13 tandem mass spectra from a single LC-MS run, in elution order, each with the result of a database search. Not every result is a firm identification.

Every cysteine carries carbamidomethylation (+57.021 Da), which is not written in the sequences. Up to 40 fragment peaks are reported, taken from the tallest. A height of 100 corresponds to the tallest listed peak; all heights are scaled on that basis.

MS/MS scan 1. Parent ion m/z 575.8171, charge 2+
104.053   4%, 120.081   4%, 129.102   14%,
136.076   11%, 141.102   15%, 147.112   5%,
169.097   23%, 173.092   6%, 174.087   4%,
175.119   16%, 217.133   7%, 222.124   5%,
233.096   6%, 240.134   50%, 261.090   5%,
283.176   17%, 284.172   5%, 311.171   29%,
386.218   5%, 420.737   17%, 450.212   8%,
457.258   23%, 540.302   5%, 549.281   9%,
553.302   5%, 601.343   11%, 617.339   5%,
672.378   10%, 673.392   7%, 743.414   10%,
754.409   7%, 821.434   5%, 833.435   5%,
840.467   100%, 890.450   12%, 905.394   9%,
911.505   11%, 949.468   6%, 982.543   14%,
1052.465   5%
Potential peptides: {"APAAPAAGGGIAAR": "firm"}
Molecular formula: C49H83N17O15
Bond coverage: 8 of 13
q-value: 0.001
Matched peaks:
104.053   4% unknown, 120.081   4% unknown, 129.102   14% unknown,
136.076   11% unknown, 141.102   15% a2, 147.112   5% unknown,
169.097   23% b2, 173.092   6% unknown, 174.087   4% unknown,
175.119   16% y1, 217.133   7% unknown, 222.124   5% b3-H2O,
233.096   6% unknown, 240.134   50% b3, 261.090   5% unknown,
283.176   17% a4, 284.172   5% unknown, 311.171   29% b4,
386.218   5% unknown, 420.737   17% y10(2+), 450.212   8% unknown,
457.258   23% unknown, 540.302   5% y13(2+), 549.281   9% unknown,
553.302   5% unknown, 601.343   11% y7, 617.339   5% unknown,
672.378   10% y8, 673.392   7% unknown, 743.414   10% y9,
754.409   7% unknown, 821.434   5% unknown, 833.435   5% unknown,
840.467   100% y10, 890.450   12% unknown, 905.394   9% unknown,
911.505   11% y11, 949.468   6% unknown, 982.543   14% y12,
1052.465   5% unknown

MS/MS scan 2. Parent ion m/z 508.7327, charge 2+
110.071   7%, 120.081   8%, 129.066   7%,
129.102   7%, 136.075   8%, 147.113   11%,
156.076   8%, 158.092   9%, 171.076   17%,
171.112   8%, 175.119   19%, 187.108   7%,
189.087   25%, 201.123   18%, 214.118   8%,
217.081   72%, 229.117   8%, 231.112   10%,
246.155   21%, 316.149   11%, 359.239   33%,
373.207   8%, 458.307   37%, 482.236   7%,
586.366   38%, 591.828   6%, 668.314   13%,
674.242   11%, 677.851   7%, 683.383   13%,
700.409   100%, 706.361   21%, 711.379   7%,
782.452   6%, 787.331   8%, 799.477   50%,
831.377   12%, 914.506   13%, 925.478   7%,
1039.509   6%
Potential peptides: {"NAYWYGSR": "good"}
Molecular formula: C47H61N13O13
Bond coverage: 4 of 7
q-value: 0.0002
Matched peaks:
110.071   7% unknown, 120.081   8% unknown, 129.066   7% unknown,
129.102   7% unknown, 136.075   8% Y immonium, 147.113   11% unknown,
156.076   8% unknown, 158.092   9% a2, 171.076   17% unknown,
171.112   8% unknown, 175.119   19% y1, 187.108   7% unknown,
189.087   25% unknown, 201.123   18% unknown, 214.118   8% unknown,
217.081   72% unknown, 229.117   8% unknown, 231.112   10% unknown,
246.155   21% unknown, 316.149   11% unknown, 359.239   33% unknown,
373.207   8% unknown, 458.307   37% unknown, 482.236   7% y4,
586.366   38% unknown, 591.828   6% unknown, 668.314   13% y5,
674.242   11% unknown, 677.851   7% unknown, 683.383   13% unknown,
700.409   100% unknown, 706.361   21% unknown, 711.379   7% unknown,
782.452   6% unknown, 787.331   8% unknown, 799.477   50% unknown,
831.377   12% y6, 914.506   13% unknown, 925.478   7% unknown,
1039.509   6% unknown
Apparently also in the isolation window: TDVNQVLAR, charge 2, m/z 508.28; its peaks: 217.08 [b2], 246.16 [y2], 316.15 [b3], 359.24 [y3], 458.31 [y4], 586.37 [y5], 700.41 [y6], 799.48 [y7], 914.51 [y8]

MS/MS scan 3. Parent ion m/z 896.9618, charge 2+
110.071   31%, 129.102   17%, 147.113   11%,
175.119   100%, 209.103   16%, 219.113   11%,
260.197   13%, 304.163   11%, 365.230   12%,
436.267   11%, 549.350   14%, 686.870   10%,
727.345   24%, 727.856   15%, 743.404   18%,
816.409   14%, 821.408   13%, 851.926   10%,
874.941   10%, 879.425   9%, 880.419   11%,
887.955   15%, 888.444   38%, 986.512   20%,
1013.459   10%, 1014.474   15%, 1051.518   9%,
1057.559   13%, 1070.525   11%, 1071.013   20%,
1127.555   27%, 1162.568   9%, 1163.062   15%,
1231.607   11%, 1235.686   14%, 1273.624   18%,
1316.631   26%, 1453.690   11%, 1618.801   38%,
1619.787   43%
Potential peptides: {"AFANVNYNRPTIAADR": "tentative"}
Matched peaks:
110.071   31% unknown, 129.102   17% unknown, 147.113   11% unknown,
175.119   100% y1, 209.103   16% unknown, 219.113   11% b2,
260.197   13% unknown, 304.163   11% unknown, 365.230   12% unknown,
436.267   11% unknown, 549.350   14% unknown, 686.870   10% unknown,
727.345   24% unknown, 727.856   15% unknown, 743.404   18% y7,
816.409   14% unknown, 821.408   13% unknown, 851.926   10% unknown,
874.941   10% unknown, 879.425   9% unknown, 880.419   11% unknown,
887.955   15% prec-H2O(2+), 888.444   38% prec-NH3(2+), 986.512   20% unknown,
1013.459   10% unknown, 1014.474   15% unknown, 1051.518   9% unknown,
1057.559   13% unknown, 1070.525   11% unknown, 1071.013   20% unknown,
1127.555   27% unknown, 1162.568   9% unknown, 1163.062   15% unknown,
1231.607   11% b11-NH3, 1235.686   14% unknown, 1273.624   18% y11-NH3,
1316.631   26% unknown, 1453.690   11% unknown, 1618.801   38% b15,
1619.787   43% unknown
Apparently also in the isolation window: KVHALSIGENSVHGSDAPETAAQEIK, charge 3, m/z 896.79; its peaks: 147.11 [y1], 260.20 [y2], 365.23 [b3], 436.27 [b4], 549.35 [b5], 986.51 [y9], 1057.56 [y10], 1316.63 [y13], 1453.69 [y14]

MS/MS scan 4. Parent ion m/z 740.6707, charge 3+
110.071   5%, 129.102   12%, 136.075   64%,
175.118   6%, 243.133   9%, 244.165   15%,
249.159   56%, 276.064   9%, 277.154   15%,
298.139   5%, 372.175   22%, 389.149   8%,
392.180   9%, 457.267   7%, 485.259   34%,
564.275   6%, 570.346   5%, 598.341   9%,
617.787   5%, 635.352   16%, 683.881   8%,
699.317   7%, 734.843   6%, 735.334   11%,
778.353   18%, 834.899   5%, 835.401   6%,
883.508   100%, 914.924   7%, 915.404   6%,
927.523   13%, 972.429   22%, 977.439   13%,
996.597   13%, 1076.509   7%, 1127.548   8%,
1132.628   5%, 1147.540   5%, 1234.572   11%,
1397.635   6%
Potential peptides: {"YLDCLSAYSAVNQGHCHPK": "firm"}
Molecular formula: C95H142N28O30S2
Bond coverage: 12 of 18
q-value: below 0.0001
Matched peaks:
110.071   5% H immonium, 129.102   12% y1-H2O, 136.075   64% Y immonium,
175.118   6% unknown, 243.133   9% unknown, 244.165   15% y2,
249.159   56% a2, 276.064   9% internal-DC, 277.154   15% b2,
298.139   5% unknown, 372.175   22% unknown, 389.149   8% internal-LDC,
392.180   9% b3, 457.267   7% unknown, 485.259   34% unknown,
564.275   6% unknown, 570.346   5% unknown, 598.341   9% unknown,
617.787   5% y11(2+), 635.352   16% unknown, 683.881   8% unknown,
699.317   7% y12(2+), 734.843   6% y13(2+), 735.334   11% y6,
778.353   18% y14(2+), 834.899   5% y15(2+), 835.401   6% y15(2+) isotope,
883.508   100% unknown, 914.924   7% y16(2+), 915.404   6% unknown,
927.523   13% unknown, 972.429   22% y17(2+), 977.439   13% y8,
996.597   13% unknown, 1076.509   7% y9, 1127.548   8% unknown,
1132.628   5% unknown, 1147.540   5% y10, 1234.572   11% y11,
1397.635   6% y12

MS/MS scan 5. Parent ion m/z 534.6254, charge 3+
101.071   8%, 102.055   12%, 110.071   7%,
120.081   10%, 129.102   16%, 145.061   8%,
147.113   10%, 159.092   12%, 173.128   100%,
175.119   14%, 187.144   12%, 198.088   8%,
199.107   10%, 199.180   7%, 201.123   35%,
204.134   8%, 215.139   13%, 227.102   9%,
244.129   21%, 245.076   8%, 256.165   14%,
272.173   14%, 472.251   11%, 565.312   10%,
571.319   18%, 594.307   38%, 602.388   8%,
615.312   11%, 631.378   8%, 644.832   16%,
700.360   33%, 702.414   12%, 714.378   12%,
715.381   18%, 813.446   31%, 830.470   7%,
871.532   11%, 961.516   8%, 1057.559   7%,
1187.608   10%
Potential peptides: {"SLITPEMQAAVDKAK": "firm"}
Molecular formula: C69H120N18O23S
Bond coverage: 8 of 14
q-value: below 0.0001
Matched peaks:
101.071   8% Q immonium, 102.055   12% E immonium, 110.071   7% unknown,
120.081   10% unknown, 129.102   16% y1-H2O, 145.061   8% unknown,
147.113   10% y1, 159.092   12% unknown, 173.128   100% a2,
175.119   14% unknown, 187.144   12% internal-IT-CO, 198.088   8% unknown,
199.107   10% internal-TP, 199.180   7% unknown, 201.123   35% b2,
204.134   8% unknown, 215.139   13% internal-IT, 227.102   9% internal-PE,
244.129   21% internal-DK, 245.076   8% unknown, 256.165   14% unknown,
272.173   14% unknown, 472.251   11% y9-H2O(2+), 565.312   10% unknown,
571.319   18% unknown, 594.307   38% y11(2+), 602.388   8% unknown,
615.312   11% unknown, 631.378   8% y6, 644.832   16% y12(2+),
700.360   33% unknown, 702.414   12% y7, 714.378   12% unknown,
715.381   18% unknown, 813.446   31% y8-NH3, 830.470   7% y8,
871.532   11% unknown, 961.516   8% y9, 1057.559   7% unknown,
1187.608   10% y11

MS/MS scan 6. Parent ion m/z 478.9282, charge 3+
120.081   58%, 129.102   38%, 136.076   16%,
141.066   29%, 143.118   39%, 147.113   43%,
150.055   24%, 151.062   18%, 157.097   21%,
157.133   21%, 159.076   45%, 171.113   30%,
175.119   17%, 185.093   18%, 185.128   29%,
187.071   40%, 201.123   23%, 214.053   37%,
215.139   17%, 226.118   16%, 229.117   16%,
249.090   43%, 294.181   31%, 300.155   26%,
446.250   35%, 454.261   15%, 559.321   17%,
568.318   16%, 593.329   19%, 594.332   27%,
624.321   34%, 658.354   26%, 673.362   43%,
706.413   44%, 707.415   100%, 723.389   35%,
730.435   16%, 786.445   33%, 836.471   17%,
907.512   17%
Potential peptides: {"GELDIALVTHNPR": "firm"}
Molecular formula: C62H103N19O20
Bond coverage: 7 of 12
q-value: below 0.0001
Matched peaks:
120.081   58% unknown, 129.102   38% unknown, 136.076   16% unknown,
141.066   29% unknown, 143.118   39% unknown, 147.113   43% unknown,
150.055   24% unknown, 151.062   18% unknown, 157.097   21% unknown,
157.133   21% unknown, 159.076   45% a2, 171.113   30% unknown,
175.119   17% y1, 185.093   18% unknown, 185.128   29% unknown,
187.071   40% b2, 201.123   23% unknown, 214.053   37% unknown,
215.139   17% unknown, 226.118   16% unknown, 229.117   16% unknown,
249.090   43% unknown, 294.181   31% unknown, 300.155   26% b3,
446.250   35% unknown, 454.261   15% y8(2+), 559.321   17% unknown,
568.318   16% y10(2+), 593.329   19% unknown, 594.332   27% unknown,
624.321   34% y5, 658.354   26% unknown, 673.362   43% unknown,
706.413   44% unknown, 707.415   100% unknown, 723.389   35% y6,
730.435   16% unknown, 786.445   33% unknown, 836.471   17% y7,
907.512   17% y8

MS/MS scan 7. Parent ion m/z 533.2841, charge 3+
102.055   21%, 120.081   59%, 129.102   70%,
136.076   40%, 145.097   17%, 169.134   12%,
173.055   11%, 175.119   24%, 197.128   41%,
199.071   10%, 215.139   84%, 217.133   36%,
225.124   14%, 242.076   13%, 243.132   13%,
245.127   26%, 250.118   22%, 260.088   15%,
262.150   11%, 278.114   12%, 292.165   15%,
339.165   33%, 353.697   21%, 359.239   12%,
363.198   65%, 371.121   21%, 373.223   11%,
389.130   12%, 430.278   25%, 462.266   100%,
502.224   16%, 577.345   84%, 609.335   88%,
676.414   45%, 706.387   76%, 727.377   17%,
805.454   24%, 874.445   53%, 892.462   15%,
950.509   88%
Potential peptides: {"ELNYKPFPFVTSR": "firm"}
Molecular formula: C76H112N18O20
Bond coverage: 8 of 12
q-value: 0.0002
Matched peaks:
102.055   21% a1, 120.081   59% F immonium, 129.102   70% unknown,
136.076   40% Y immonium, 145.097   17% unknown, 169.134   12% unknown,
173.055   11% unknown, 175.119   24% y1, 197.128   41% unknown,
199.071   10% unknown, 215.139   84% a2, 217.133   36% unknown,
225.124   14% b2-H2O, 242.076   13% unknown, 243.132   13% b2,
245.127   26% y2-NH3, 250.118   22% internal-NY-CO, 260.088   15% unknown,
262.150   11% y2, 278.114   12% internal-NY, 292.165   15% internal-YK,
339.165   33% b3-H2O, 353.697   21% y6(2+), 359.239   12% unknown,
363.198   65% y3, 371.121   21% unknown, 373.223   11% internal-KPF,
389.130   12% unknown, 430.278   25% unknown, 462.266   100% y4,
502.224   16% b4-H2O, 577.345   84% unknown, 609.335   88% y5,
676.414   45% unknown, 706.387   76% y6, 727.377   17% b6-H2O,
805.454   24% unknown, 874.445   53% b7-H2O, 892.462   15% b7,
950.509   88% y8
Apparently also in the isolation window: DGSEVFAALR, charge 2, m/z 532.77; its peaks: 173.06 [b2], 260.09 [b3], 359.24 [y3], 389.13 [b4], 430.28 [y4], 577.35 [y5], 676.41 [y6], 805.45 [y7]

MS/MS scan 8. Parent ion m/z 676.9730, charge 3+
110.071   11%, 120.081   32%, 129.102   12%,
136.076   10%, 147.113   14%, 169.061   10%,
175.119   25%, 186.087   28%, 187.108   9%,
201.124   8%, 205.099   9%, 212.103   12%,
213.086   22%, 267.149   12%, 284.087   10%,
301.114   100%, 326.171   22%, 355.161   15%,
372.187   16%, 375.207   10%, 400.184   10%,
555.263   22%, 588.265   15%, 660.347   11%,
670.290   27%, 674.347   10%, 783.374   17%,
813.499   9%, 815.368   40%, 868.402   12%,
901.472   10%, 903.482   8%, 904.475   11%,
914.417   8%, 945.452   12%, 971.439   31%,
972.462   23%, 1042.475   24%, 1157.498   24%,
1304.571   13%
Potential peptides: {"ANDVPDLFDAGMIDGGEHR": "firm"}
Molecular formula: C85H129N25O31S
Bond coverage: 12 of 18
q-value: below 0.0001
Matched peaks:
110.071   11% H immonium, 120.081   32% F immonium, 129.102   12% unknown,
136.076   10% unknown, 147.113   14% unknown, 169.061   10% b2-NH3,
175.119   25% y1, 186.087   28% b2, 187.108   9% unknown,
201.124   8% unknown, 205.099   9% unknown, 212.103   12% unknown,
213.086   22% internal-PD, 267.149   12% unknown, 284.087   10% b3-NH3,
301.114   100% b3, 326.171   22% internal-PDL, 355.161   15% unknown,
372.187   16% a4, 375.207   10% unknown, 400.184   10% b4,
555.263   22% y5, 588.265   15% internal-PDLFD, 660.347   11% unknown,
670.290   27% y6, 674.347   10% unknown, 783.374   17% y7,
813.499   9% unknown, 815.368   40% y15(2+), 868.402   12% unknown,
901.472   10% unknown, 903.482   8% unknown, 904.475   11% unknown,
914.417   8% y8, 945.452   12% unknown, 971.439   31% y9,
972.462   23% unknown, 1042.475   24% y10, 1157.498   24% y11,
1304.571   13% y12

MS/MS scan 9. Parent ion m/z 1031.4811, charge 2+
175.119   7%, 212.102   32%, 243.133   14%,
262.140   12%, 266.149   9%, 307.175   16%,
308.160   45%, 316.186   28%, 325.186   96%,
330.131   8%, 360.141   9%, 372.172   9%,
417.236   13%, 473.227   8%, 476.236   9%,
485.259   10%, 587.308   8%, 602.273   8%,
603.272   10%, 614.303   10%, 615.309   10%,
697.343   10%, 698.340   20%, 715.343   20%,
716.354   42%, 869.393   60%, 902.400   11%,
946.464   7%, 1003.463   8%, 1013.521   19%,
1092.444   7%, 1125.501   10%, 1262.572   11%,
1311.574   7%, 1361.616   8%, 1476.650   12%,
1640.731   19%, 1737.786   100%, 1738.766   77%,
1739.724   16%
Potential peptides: {"NPIPPTMWSYNDAVVDDK": "good"}
Molecular formula: C92H136N22O30S
Bond coverage: 7 of 17
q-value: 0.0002
Matched peaks:
175.119   7% unknown, 212.102   32% b2, 243.133   14% unknown,
262.140   12% y2, 266.149   9% unknown, 307.175   16% b3-H2O,
308.160   45% b3-NH3, 316.186   28% unknown, 325.186   96% b3,
330.131   8% internal-VDD, 360.141   9% y3-NH3, 372.172   9% unknown,
417.236   13% unknown, 473.227   8% unknown, 476.236   9% y4,
485.259   10% unknown, 587.308   8% unknown, 602.273   8% unknown,
603.272   10% unknown, 614.303   10% unknown, 615.309   10% unknown,
697.343   10% unknown, 698.340   20% unknown, 715.343   20% unknown,
716.354   42% unknown, 869.393   60% y15(2+), 902.400   11% unknown,
946.464   7% unknown, 1003.463   8% unknown, 1013.521   19% unknown,
1092.444   7% unknown, 1125.501   10% y10, 1262.572   11% unknown,
1311.574   7% y11, 1361.616   8% unknown, 1476.650   12% unknown,
1640.731   19% y14, 1737.786   100% y15, 1738.766   77% unknown,
1739.724   16% unknown

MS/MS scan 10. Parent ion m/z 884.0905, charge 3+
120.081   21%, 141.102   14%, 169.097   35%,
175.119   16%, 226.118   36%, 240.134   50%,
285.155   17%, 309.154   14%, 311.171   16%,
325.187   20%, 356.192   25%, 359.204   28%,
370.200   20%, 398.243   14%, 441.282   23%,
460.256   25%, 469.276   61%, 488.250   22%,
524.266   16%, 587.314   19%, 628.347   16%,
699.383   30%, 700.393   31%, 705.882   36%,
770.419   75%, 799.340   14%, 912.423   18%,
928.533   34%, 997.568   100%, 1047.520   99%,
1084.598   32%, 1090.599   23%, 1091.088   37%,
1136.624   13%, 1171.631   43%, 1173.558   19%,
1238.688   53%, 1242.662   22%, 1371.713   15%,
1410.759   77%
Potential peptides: {"[+42.0106]-MNQEVM[+15.9949]NLFNPQVPAQNFDSIR": "tentative", "[+42.0106]-M[+15.9949]NQEVMNLFNPQVPAQNFDSIR": "speculative"}
Matched peaks (top candidate):
120.081   21% F immonium, 141.102   14% unknown, 169.097   35% unknown,
175.119   16% y1, 226.118   36% unknown, 240.134   50% unknown,
285.155   17% unknown, 309.154   14% unknown, 311.171   16% unknown,
325.187   20% unknown, 356.192   25% unknown, 359.204   28% unknown,
370.200   20% unknown, 398.243   14% unknown, 441.282   23% unknown,
460.256   25% unknown, 469.276   61% unknown, 488.250   22% unknown,
524.266   16% y9(2+), 587.314   19% unknown, 628.347   16% unknown,
699.383   30% unknown, 700.393   31% unknown, 705.882   36% unknown,
770.419   75% unknown, 799.340   14% unknown, 912.423   18% unknown,
928.533   34% unknown, 997.568   100% unknown, 1047.520   99% y9,
1084.598   32% unknown, 1090.599   23% unknown, 1091.088   37% unknown,
1136.624   13% unknown, 1171.631   43% unknown, 1173.558   19% y20-NH3(2+),
1238.688   53% unknown, 1242.662   22% unknown, 1371.713   15% y12,
1410.759   77% unknown

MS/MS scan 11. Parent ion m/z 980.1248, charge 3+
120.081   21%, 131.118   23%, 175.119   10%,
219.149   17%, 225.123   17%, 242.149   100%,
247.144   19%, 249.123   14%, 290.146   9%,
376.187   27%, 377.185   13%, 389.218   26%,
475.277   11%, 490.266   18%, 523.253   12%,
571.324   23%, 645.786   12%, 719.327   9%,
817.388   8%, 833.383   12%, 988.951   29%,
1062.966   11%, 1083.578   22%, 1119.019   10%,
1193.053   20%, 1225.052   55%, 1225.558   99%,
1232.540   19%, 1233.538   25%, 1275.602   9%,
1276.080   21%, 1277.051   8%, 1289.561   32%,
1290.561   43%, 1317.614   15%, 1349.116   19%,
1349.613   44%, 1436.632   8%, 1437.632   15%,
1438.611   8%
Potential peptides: {"IQFTPDLM[+15.9949]PSDILGSEVMDQDDSGRR": "good"}
Molecular formula: C122H196N34O46S2
Bond coverage: 8 of 25
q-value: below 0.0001
Matched peaks:
120.081   21% F immonium, 131.118   23% unknown, 175.119   10% y1,
219.149   17% unknown, 225.123   17% b2-NH3, 242.149   100% b2,
247.144   19% unknown, 249.123   14% internal-FT, 290.146   9% unknown,
376.187   27% unknown, 377.185   13% unknown, 389.218   26% b3,
475.277   11% y4, 490.266   18% b4, 523.253   12% unknown,
571.324   23% unknown, 645.786   12% unknown, 719.327   9% unknown,
817.388   8% unknown, 833.383   12% y7, 988.951   29% y18(2+),
1062.966   11% unknown, 1083.578   22% unknown, 1119.019   10% y20(2+),
1193.053   20% y22-CH4SO(2+), 1225.052   55% y22(2+), 1225.558   99% y22(2+) isotope,
1232.540   19% unknown, 1233.538   25% unknown, 1275.602   9% unknown,
1276.080   21% unknown, 1277.051   8% unknown, 1289.561   32% y11-H2O,
1290.561   43% y11-H2O isotope, 1317.614   15% unknown, 1349.116   19% y24(2+),
1349.613   44% y24(2+) isotope, 1436.632   8% unknown, 1437.632   15% unknown,
1438.611   8% unknown
Apparently also in the isolation window: FVEFFGPGM[+15.9949]DNMPLADR, charge 2, m/z 979.94; its peaks: 247.14 [b2], 290.15 [y2], 376.19 [b3], 523.25 [b4], 571.32 [y5], 1232.54 [y11], 1436.63 [y13]

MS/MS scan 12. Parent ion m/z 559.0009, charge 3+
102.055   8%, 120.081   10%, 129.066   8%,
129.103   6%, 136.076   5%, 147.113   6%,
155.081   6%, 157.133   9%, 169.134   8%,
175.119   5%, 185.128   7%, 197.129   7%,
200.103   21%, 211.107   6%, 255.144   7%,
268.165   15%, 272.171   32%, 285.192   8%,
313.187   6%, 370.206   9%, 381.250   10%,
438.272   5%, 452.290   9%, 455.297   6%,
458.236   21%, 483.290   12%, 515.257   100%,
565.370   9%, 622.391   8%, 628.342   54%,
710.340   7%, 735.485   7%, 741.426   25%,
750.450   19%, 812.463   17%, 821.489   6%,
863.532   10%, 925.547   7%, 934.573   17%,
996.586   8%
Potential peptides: {"AGALGLPVALAIIGGEPR": "firm"}
Molecular formula: C76H131N21O21
Bond coverage: 14 of 17
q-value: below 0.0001
Matched peaks:
102.055   8% E immonium, 120.081   10% unknown, 129.066   8% b2,
129.103   6% unknown, 136.076   5% unknown, 147.113   6% unknown,
155.081   6% unknown, 157.133   9% internal-AL-CO, 169.134   8% internal-PV-CO,
175.119   5% y1, 185.128   7% internal-AL, 197.129   7% internal-PV,
200.103   21% b3, 211.107   6% unknown, 255.144   7% y2-NH3,
268.165   15% internal-GLP, 272.171   32% y2, 285.192   8% a4,
313.187   6% b4, 370.206   9% b5, 381.250   10% internal-LGLP,
438.272   5% unknown, 452.290   9% internal-PVALA, 455.297   6% a6,
458.236   21% y4, 483.290   12% b6, 515.257   100% y5,
565.370   9% internal-PVALAI, 622.391   8% unknown, 628.342   54% y6,
710.340   7% unknown, 735.485   7% unknown, 741.426   25% y7,
750.450   19% b9, 812.463   17% y8, 821.489   6% unknown,
863.532   10% b10, 925.547   7% y9, 934.573   17% b11,
996.586   8% y10

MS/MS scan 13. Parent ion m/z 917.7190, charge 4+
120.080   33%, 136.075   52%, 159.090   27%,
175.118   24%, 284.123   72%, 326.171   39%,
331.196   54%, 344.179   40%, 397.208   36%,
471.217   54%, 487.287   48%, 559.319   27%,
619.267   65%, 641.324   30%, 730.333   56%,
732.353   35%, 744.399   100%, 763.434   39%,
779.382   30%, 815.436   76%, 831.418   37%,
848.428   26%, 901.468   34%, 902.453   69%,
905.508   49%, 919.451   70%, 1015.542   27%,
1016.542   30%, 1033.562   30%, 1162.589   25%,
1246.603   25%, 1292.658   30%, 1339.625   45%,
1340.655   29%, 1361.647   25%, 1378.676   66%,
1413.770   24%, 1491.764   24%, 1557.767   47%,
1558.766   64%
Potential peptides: {"DVANAVAFLAGPQAAAITGVCLPVDCGLTAGQAELAR": "good"}
Molecular formula: C158H259N45O51S2
Bond coverage: 9 of 36
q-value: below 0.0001
Matched peaks:
120.080   33% F immonium, 136.075   52% unknown, 159.090   27% unknown,
175.118   24% y1, 284.123   72% unknown, 326.171   39% unknown,
331.196   54% unknown, 344.179   40% unknown, 397.208   36% unknown,
471.217   54% b5, 487.287   48% unknown, 559.319   27% y5,
619.267   65% unknown, 641.324   30% b7, 730.333   56% unknown,
732.353   35% unknown, 744.399   100% y7, 763.434   39% unknown,
779.382   30% y15(2+), 815.436   76% y8, 831.418   37% unknown,
848.428   26% unknown, 901.468   34% b9, 902.453   69% unknown,
905.508   49% unknown, 919.451   70% unknown, 1015.542   27% unknown,
1016.542   30% unknown, 1033.562   30% unknown, 1162.589   25% unknown,
1246.603   25% unknown, 1292.658   30% unknown, 1339.625   45% unknown,
1340.655   29% unknown, 1361.647   25% y13, 1378.676   66% unknown,
1413.770   24% unknown, 1491.764   24% unknown, 1557.767   47% y15,
1558.766   64% y15 isotope
Apparently also in the isolation window: LTELSEEQAAYIGVSPK, charge 2, m/z 917.98; its peaks: 331.20 [y3], 344.18 [b3], 487.29 [y5], 763.43 [y7], 905.51 [y9], 1033.56 [y10], 1378.68 [y13], 1491.76 [y14]

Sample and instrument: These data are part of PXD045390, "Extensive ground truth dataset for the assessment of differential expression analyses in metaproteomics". Proteolysis: trypsin. The peptide ions were fragmented by HCD; the mass spectrometer was Orbitrap Exploris 480.